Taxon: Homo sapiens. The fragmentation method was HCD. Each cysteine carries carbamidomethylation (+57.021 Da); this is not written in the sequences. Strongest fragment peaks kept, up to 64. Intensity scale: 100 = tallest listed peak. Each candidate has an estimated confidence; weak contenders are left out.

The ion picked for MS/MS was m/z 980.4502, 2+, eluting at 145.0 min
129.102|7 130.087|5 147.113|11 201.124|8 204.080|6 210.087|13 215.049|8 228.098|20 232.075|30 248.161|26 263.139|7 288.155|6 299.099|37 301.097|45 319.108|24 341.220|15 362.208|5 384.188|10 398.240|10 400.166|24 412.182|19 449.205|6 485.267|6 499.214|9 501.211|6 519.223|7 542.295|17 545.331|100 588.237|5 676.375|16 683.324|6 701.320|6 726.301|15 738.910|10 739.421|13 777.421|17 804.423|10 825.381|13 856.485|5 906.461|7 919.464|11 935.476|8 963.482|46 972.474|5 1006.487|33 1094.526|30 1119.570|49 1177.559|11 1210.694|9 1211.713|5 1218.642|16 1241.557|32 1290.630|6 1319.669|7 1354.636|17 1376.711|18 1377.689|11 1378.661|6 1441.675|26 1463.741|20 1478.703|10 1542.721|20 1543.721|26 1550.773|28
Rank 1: ACSVTSLM(ox)MGETMPSITK - confident
Theoretical neutral mass: 1958.8821 Da
Error: +1.9 ppm
Matched intensity: 53%
Bond coverage: 14 of 17
Protein match: Methylmalonate-semialdehyde/malonate-semialdehyde dehydrogenase [acylating], mitochondrial (ALDH6A1, Q02252)
Protein positions: 148-165
Observed mass: 1958.886 Da
Fragment ions:
* 147.113 = y1
* 248.161 = y2
* 545.331 = y5
* 676.375 = y6
* 777.421 = y7
* 906.461 = y8
* 963.482 = y9
* 1094.526 = y10
* 1241.557 = y11
* 1354.636 = y12
* 1441.675 = y13
* 1542.721 = y14
* 232.075 = b2
* 319.108 = b3
* 519.223 = b5
* 129.102 = y1-H2O
* 130.087 = y1-NH3
* 1177.559 = y11-CH4SO
* 301.097 = b3-H2O
* 400.166 = b4-H2O
* 501.211 = b5-H2O
* 204.080 = a2
* 201.124 = internal VT
* 288.155 = internal SVT
* 449.205 = internal TSLM(ox)
* 1543.721 = y14 iso1